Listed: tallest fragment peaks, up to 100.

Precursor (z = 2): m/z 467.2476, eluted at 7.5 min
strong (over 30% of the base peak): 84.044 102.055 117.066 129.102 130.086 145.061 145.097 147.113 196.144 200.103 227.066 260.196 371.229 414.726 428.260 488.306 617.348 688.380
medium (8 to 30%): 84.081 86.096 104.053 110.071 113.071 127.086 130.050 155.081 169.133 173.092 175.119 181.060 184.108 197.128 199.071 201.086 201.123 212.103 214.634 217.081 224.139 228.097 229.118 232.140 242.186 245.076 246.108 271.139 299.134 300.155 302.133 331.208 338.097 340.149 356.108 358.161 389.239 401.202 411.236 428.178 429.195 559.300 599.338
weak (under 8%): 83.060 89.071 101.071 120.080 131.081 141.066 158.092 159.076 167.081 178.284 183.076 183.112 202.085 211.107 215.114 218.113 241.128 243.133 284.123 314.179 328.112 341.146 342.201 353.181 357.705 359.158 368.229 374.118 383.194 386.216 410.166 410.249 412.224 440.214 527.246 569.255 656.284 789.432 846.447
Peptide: SGTAEVELK
Confidence: 0.99
Elemental formula: C39H68N10O16 | Monoisotopic mass: 932.4815 Da | Precursor mass error: -0.9 ppm | Intensity explained: 53% | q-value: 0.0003 | Protein's organism: Homo sapiens | Peptide ends: one end was not made by the enzyme
Ions assigned:
E-H2O immonium: 84.044
K-NH3 immonium: 84.081
L/I immonium: 86.096
E immonium: 102.055
a(2): 117.066
y(1)-H2O: 129.102
y(1)-NH3: 130.086
b(2): 145.061
y(1): 147.113
a(3): 218.113
b(3)-H2O: 228.097
y(2)-H2O: 242.186
b(3): 246.108
y(2): 260.196
internal-TAE-H2O: 284.123
b(4)-H2O: 299.134
internal-AEV: 300.155
internal-TAE: 302.133
internal-EVE-H2O: 340.149
internal-VEL: 342.201
internal-EVE: 358.161
internal-GTAE: 359.158
y(3)-H2O: 371.229
y(7)-H2O²⁺: 386.216
y(3): 389.239
internal-TAEV: 401.202
y(8)-H2O²⁺: 414.726
b(5)-H2O: 428.178
internal-AEVE: 429.195
y(4): 488.306
b(6)-H2O: 527.246
y(5)-H2O: 599.338
y(5): 617.348
b(7)-H2O: 656.284
y(6): 688.380
y(7): 789.432
y(8): 846.447

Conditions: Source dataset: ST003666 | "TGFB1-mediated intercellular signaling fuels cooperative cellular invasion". The sample material stems from Homo sapiens. Conditions of this sample: material: conditioned medium; strain: follower subpopulation. The peptides come from proteins digested with trypsin. Which instrument and fragmentation? Thermo Orbitrap Fusion Lumos Tribrid and HCD.